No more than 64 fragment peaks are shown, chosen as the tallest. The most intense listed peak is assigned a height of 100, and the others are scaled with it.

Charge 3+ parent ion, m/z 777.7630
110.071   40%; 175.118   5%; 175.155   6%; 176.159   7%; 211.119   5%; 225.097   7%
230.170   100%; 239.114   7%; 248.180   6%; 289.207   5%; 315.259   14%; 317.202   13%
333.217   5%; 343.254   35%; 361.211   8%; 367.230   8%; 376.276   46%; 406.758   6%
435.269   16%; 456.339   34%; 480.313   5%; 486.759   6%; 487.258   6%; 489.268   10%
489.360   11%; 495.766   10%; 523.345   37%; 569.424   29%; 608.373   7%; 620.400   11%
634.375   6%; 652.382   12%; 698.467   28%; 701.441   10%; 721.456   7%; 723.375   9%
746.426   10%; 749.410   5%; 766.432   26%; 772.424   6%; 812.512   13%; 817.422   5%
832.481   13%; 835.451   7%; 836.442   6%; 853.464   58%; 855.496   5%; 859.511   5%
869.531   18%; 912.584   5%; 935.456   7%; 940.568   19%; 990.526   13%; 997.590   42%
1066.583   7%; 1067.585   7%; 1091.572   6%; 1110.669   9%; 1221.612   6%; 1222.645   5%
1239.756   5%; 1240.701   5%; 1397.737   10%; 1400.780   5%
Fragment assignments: none
Match: none found
Measured neutral mass: 2330.267 Da

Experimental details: The study's record names Homo sapiens and Mus musculus. Conditions of this sample: method: TMT isobaric labelling, high pH reversed-phase fractionation, nanoLC-MS/MS DDA; fraction: fraction 3. The digest was prepared with trypsin. Note that fragmentation was by HCD.